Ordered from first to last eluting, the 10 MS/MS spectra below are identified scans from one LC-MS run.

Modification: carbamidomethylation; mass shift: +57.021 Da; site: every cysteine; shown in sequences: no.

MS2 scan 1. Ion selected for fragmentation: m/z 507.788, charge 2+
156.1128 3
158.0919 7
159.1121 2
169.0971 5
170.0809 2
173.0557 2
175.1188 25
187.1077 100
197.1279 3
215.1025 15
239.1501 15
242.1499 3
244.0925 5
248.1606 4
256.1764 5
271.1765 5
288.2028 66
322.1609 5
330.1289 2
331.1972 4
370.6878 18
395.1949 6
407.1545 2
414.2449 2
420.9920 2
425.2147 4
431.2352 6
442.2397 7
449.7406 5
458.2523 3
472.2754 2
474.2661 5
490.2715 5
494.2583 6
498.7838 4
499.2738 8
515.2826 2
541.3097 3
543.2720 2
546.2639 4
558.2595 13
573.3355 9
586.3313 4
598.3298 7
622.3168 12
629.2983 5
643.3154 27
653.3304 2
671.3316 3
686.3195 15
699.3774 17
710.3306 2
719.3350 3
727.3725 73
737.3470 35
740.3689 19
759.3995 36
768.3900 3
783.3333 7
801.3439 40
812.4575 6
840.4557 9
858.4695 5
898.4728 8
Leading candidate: VRGEVGEIR
Conf.: near certain, 99%
Matched intensity: 45%; Bond coverage: 7 of 8; Precursor neutral mass: 1013.561 Da
Annotated peaks: y1 +R at 175.1188; y2 +I at 288.2028; y4 +GE at 474.2661; y5 +V at 573.3355; y7 +GE at 759.3995; y8 2+ +R at 458.2523; b2 +VR at 256.1764; b4 +GE at 442.2397; b5 +V at 541.3097; b6 +G at 598.3298; b7 +E at 727.3725; b8 +I at 840.4557; y1-NH3 at 158.0919; y2-NH3 at 271.1765; y8-NH3 at 898.4728; y8-NH3 2+ at 449.7406; b2-NH3 at 239.1501; b4-NH3 at 425.2147; a4 at 414.2449; a7 at 699.3774; a8 at 812.4575; p-H2O 2+ at 498.7838; p-NH3 2+ at 499.2738

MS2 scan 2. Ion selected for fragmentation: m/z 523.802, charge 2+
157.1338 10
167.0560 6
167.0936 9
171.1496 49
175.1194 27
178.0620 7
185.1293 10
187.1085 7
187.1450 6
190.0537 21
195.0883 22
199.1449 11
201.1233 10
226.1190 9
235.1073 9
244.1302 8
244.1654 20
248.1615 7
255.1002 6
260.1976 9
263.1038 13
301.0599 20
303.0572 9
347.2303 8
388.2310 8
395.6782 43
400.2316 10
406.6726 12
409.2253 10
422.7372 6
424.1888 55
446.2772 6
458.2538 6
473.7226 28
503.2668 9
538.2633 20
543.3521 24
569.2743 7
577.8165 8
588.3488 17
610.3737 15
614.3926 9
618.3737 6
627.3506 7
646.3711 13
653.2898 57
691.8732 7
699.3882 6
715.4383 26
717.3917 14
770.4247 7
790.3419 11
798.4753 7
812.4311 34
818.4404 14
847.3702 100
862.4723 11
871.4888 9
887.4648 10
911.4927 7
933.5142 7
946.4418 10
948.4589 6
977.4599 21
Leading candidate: IAM[Oxidation]TAPVVTK
Conf.: very likely, 90%
Matched intensity: 13%; Bond coverage: 7 of 9; Precursor neutral mass: 1045.589 Da
Annotated peaks: y2 +TK at 248.1615; y3 +V at 347.2303; y5 +PV at 543.3521; y6 +A at 614.3926; y7 +T at 715.4383; y8 +M[Oxidation] at 862.4723; y9 +A at 933.5142; b2 +IA at 185.1293; y8-CH4SO at 798.4753; y8-H2O 2+ at 422.7372; y9-H2O 2+ at 458.2538; a2 at 157.1338

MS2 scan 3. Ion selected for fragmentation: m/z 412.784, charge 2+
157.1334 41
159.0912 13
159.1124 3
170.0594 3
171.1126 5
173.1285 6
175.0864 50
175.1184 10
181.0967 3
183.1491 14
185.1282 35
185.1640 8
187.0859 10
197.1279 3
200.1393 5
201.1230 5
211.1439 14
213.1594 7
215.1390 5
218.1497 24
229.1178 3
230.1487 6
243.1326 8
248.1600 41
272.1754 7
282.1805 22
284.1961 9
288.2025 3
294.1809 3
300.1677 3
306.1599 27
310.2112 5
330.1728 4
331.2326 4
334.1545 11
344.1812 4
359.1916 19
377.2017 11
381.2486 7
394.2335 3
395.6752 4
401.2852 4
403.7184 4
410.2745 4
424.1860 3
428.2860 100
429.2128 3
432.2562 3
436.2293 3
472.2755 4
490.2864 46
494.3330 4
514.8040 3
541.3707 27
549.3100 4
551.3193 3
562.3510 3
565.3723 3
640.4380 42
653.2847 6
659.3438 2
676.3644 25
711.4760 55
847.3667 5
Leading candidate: IAVLPIAK
Conf.: near certain, 99%
Matched intensity: 53%; Bond coverage: 6 of 7; Precursor neutral mass: 823.553 Da
Annotated peaks: y2 +AK at 218.1497; y3 +I at 331.2326; y4 +P at 428.2860; y5 +L at 541.3707; y6 +V at 640.4380; y7 +A at 711.4760; b2 +IA at 185.1282; b3 +V at 284.1961; b5 +LP at 494.3330; y2-H2O at 200.1393; y2-NH3 at 201.1230; y4-H2O at 410.2745; a2 at 157.1334; internal-AV at 171.1126; internal-LP-CO at 183.1491; internal-VL-CO at 185.1640; internal-LP at 211.1439; internal-VL at 213.1594; internal-PIA at 282.1805; internal-VLP at 310.2112; internal-AVLP at 381.2486

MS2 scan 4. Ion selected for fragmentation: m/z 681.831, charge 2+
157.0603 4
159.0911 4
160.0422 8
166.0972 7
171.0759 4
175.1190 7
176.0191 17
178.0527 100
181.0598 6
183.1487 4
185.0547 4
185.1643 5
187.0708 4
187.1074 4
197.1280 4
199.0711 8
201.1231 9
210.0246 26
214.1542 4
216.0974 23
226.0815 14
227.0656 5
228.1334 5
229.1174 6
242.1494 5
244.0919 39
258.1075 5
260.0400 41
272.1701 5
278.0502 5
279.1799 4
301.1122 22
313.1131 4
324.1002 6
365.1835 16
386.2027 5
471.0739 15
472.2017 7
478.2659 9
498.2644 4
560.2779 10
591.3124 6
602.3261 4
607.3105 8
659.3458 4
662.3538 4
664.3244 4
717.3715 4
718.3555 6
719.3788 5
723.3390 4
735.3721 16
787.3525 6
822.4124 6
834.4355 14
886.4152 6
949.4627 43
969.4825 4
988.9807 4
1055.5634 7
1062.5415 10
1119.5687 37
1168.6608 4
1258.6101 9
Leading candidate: NEGIDVQEISMK
Conf.: near certain, 99%
Matched intensity: 38%; Bond coverage: 8 of 11; Precursor neutral mass: 1361.647 Da
Annotated peaks: y3 +SMK at 365.1835; y4 +I at 478.2659; y5 +E at 607.3105; y6 +Q at 735.3721; y7 +V at 834.4355; y8 +D at 949.4627; y9 +I at 1062.5415; y10 +G at 1119.5687; b2 +NE at 244.0919; b3 +G at 301.1122; b2-H2O at 226.0815; b2-NH3 at 227.0656; a2 at 216.0974; internal-DVQE at 472.2017

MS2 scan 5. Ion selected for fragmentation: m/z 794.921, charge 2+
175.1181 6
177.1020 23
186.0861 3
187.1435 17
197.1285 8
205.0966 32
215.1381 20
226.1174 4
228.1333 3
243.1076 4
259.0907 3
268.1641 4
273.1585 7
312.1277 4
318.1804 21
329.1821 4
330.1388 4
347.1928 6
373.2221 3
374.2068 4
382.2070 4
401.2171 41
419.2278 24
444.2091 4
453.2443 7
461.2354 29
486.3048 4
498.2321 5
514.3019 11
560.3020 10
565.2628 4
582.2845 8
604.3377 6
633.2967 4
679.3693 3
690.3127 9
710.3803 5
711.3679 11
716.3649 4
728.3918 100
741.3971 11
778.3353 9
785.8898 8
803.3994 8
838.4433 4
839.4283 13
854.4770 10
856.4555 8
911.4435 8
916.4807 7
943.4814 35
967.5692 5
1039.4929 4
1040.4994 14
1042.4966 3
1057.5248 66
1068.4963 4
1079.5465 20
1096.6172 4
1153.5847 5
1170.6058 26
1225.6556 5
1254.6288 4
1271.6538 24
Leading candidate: GFLTINSQPAVNAEK
Conf.: near certain, 99%
Matched intensity: 78%; Bond coverage: 10 of 14; Precursor neutral mass: 1587.827 Da
Annotated peaks: y3 +AEK at 347.1928; y4 +N at 461.2354; y5 +V at 560.3020; y7 +PA at 728.3918; y8 +Q at 856.4555; y9 +S at 943.4814; y10 +N at 1057.5248; y11 +I at 1170.6058; y12 +T at 1271.6538; b2 +GF at 205.0966; b3 +L at 318.1804; b4 +T at 419.2278; y3-H2O at 329.1821; y4-NH3 at 444.2091; y7-H2O at 710.3803; y7-NH3 at 711.3679; y8-H2O at 838.4433; y8-NH3 at 839.4283; y10-NH3 at 1040.4994; y11-NH3 at 1153.5847; y12-NH3 at 1254.6288; b4-H2O at 401.2171; b5-H2O at 514.3019; b7-NH3 at 716.3649; a2 at 177.1020; internal-NA at 186.0861; internal-LT-CO at 187.1435; internal-LT-H2O at 197.1285; internal-LT at 215.1381; internal-QP at 226.1174; internal-IN at 228.1333; internal-PAV at 268.1641; internal-NSQ-H2O at 312.1277; internal-NSQ at 330.1388; internal-PAVN at 382.2070; internal-PAVNA at 453.2443; internal-PAVNAE at 582.2845

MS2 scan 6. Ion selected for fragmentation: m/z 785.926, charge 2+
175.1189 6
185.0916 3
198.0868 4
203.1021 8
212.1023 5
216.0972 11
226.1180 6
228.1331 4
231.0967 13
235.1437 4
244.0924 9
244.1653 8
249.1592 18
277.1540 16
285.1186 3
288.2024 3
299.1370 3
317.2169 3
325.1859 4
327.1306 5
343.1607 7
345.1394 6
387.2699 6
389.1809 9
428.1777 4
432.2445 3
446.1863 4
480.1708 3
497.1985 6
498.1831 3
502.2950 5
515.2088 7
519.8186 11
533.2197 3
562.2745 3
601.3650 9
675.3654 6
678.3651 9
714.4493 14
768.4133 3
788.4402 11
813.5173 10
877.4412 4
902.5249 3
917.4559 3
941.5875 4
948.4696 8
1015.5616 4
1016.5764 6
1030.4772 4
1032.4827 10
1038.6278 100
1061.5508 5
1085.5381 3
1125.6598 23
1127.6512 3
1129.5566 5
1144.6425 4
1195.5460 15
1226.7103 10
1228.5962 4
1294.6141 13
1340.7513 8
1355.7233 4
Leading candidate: TENTSPQVIVDVIR
Conf.: near certain, 99%
Matched intensity: 56%; Bond coverage: 11 of 13; Precursor neutral mass: 1569.837 Da
Annotated peaks: y1 +R at 175.1189; y2 +I at 288.2024; y3 +V at 387.2699; y4 +D at 502.2950; y5 +V at 601.3650; y6 +I at 714.4493; y7 +V at 813.5173; y9 +PQ at 1038.6278; y9 2+ at 519.8186; y10 +S at 1125.6598; y11 +T at 1226.7103; y12 +N at 1340.7513; b2 +TE at 231.0967; b3 +N at 345.1394; b4 +T at 446.1863; b5 +S at 533.2197; b3-H2O at 327.1306; b4-H2O at 428.1777; b5-H2O at 515.2088; a2 at 203.1021; internal-SP at 185.0916; internal-NT-H2O at 198.0868; internal-NT at 216.0972; internal-PQ at 226.1180; internal-QV at 228.1331; internal-EN at 244.0924; internal-PQV at 325.1859

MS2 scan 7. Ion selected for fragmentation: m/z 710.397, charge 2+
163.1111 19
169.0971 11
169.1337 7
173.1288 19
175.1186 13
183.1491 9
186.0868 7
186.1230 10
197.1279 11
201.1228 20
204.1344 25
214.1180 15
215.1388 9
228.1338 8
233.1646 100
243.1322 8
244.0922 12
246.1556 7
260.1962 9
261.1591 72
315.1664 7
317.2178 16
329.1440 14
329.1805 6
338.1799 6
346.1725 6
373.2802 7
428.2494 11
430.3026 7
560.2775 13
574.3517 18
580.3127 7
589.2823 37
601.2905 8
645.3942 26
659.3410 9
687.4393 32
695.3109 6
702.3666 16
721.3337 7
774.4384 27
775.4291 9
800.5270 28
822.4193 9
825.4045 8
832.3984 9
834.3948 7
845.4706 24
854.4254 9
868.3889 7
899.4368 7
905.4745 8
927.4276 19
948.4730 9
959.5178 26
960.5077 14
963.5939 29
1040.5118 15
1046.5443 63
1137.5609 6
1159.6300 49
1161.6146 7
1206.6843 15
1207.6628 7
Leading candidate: FLLSNAEAGSIIGK
Conf.: near certain, 99%
Matched intensity: 52%; Bond coverage: 10 of 13; Precursor neutral mass: 1418.779 Da
Annotated peaks: y2 +GK at 204.1344; y3 +I at 317.2178; y4 +I at 430.3026; y6 +GS at 574.3517; y7 +A at 645.3942; y8 +E at 774.4384; y9 +A at 845.4706; y10 +N at 959.5178; y11 +S at 1046.5443; y12 +L at 1159.6300; y12 2+ at 580.3127; b2 +FL at 261.1591; y2-H2O at 186.1230; a2 at 233.1646; internal-LS-CO at 173.1288; internal-NA at 186.0868; internal-LS at 201.1228; internal-LSN at 315.1664; internal-AEAG at 329.1440; internal-AGSI at 329.1805; internal-LLSN at 428.2494

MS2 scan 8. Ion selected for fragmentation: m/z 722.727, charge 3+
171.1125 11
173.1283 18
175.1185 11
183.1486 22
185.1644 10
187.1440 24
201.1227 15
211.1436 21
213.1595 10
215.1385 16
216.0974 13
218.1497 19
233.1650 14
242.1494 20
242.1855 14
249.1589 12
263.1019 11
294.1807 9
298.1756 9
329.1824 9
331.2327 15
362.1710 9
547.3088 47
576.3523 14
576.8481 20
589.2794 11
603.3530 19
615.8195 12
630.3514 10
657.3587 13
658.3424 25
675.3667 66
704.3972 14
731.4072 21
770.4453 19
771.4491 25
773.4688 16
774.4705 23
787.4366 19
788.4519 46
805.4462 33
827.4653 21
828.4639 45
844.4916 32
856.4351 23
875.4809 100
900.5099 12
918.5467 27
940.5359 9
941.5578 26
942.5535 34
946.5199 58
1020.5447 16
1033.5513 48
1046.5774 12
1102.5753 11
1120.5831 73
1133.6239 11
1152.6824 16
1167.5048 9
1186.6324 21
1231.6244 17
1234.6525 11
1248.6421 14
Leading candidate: LKDFVTTLQSSASIQSEIAK
Conf.: near certain, 99%
Matched intensity: 59%; Bond coverage: 14 of 19; Precursor neutral mass: 2165.159 Da
Annotated peaks: y2 +AK at 218.1497; y3 +I at 331.2327; y5 +SE at 547.3088; y6 +Q at 675.3667; y7 +I at 788.4519; y8 +S at 875.4809; y9 +A at 946.5199; y10 +S at 1033.5513; y11 +S at 1120.5831; y12 +Q at 1248.6421; b2 +LK at 242.1855; b5 +DFV at 603.3530; b6 +T at 704.3972; b7 +T at 805.4462; b9 +LQ at 1046.5774; b10 +S at 1133.6239; y2-NH3 at 201.1227; y6-H2O at 657.3587; y6-NH3 at 658.3424; y6-H2O 2+ at 329.1824; y7-H2O at 770.4453; y11-H2O at 1102.5753; y12-NH3 at 1231.6244; y12-H2O 2+ at 615.8195; b7-H2O at 787.4366; b8-H2O at 900.5099; internal-TL-CO at 187.1440; internal-TL at 215.1385; internal-QS at 216.0974; internal-LQ at 242.1494; internal-DF at 263.1019; internal-DFV at 362.1710

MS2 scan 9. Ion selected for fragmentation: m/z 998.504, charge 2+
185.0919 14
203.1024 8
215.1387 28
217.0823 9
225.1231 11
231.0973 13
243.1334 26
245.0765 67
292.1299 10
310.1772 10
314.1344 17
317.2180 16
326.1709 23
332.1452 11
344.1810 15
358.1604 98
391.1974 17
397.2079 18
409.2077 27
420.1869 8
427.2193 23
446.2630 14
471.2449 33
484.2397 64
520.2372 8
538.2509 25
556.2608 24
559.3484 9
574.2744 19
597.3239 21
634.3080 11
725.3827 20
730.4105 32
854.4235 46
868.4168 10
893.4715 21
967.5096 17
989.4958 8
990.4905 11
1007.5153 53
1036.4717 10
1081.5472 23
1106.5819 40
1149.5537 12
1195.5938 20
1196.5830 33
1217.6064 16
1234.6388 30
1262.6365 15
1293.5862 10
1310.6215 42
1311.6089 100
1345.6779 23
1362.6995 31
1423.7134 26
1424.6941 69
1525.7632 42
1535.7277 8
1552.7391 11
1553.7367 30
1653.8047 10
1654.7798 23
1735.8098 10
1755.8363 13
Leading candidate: DELLYQQVNYGNIEGIK
Conf.: near certain, 99%
Matched intensity: 37%; Bond coverage: 12 of 16; Precursor neutral mass: 1994.993 Da
Annotated peaks: y3 +GIK at 317.2180; y4 +E at 446.2630; y5 +I at 559.3484; y7 +GN at 730.4105; y8 +Y at 893.4715; y9 +N at 1007.5153; y10 +V at 1106.5819; y11 +Q at 1234.6388; y12 +Q at 1362.6995; y13 +Y at 1525.7632; b2 +DE at 245.0765; b3 +L at 358.1604; b4 +L at 471.2449; b5 +Y at 634.3080; b8 +QQV at 989.4958; y9-NH3 at 990.4905; y11-NH3 at 1217.6064; y12-NH3 at 1345.6779; a2 at 217.0823; internal-YQQ at 420.1869

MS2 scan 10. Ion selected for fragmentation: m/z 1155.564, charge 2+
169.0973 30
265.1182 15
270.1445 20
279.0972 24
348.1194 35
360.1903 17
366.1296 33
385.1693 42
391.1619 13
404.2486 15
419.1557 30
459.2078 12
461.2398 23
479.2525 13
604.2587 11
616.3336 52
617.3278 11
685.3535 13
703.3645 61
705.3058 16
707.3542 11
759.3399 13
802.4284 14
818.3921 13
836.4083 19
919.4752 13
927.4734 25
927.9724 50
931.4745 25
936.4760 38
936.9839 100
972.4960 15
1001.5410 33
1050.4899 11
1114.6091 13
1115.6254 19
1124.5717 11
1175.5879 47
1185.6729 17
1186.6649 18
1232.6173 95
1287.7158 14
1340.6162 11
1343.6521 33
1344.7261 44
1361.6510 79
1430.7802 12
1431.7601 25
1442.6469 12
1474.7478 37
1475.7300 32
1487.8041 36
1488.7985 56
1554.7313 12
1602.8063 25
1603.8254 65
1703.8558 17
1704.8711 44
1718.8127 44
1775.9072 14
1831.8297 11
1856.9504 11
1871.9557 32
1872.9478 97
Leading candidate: LTYTLDEIEGPFEVSPDGTVK
Conf.: very likely, 90%
Matched intensity: 34%; Bond coverage: 12 of 20; Precursor neutral mass: 2309.113 Da
Annotated peaks: y4 at 404.2486; y6 +PD at 616.3336; y7 +S at 703.3645; y8 +V at 802.4284; y9 +E at 931.4745; y11 +PF at 1175.5879; y13 +EG at 1361.6510; y14 +I at 1474.7478; y16 +DE at 1718.8127; b4 at 479.2525; b6 +LD at 707.3542; b7 +E at 836.4083; b11 at 1232.6173; y7-H2O at 685.3535; y13-H2O at 1343.6521; b3-H2O at 360.1903; b4-H2O at 461.2398; b7-H2O at 818.3921; internal-TLDE at 459.2078

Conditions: The sample analysed here came from Nicotiana benthamiana. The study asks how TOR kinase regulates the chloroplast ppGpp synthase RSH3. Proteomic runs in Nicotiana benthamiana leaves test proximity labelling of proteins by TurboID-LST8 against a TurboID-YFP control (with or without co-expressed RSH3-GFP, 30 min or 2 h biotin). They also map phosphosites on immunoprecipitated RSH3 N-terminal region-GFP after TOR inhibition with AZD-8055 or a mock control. Agroinfiltrated leaves; biotin-labelled proteins enriched on streptavidin beads, or GFP-fusions immunoprecipitated with anti-GFP nanobody beads; on-bead or S-trap trypsin digestion; C18 nanoLC, Q Exactive Plus positive mode, top-10 DDA. Protease: trypsin. Acquired with HCD fragmentation.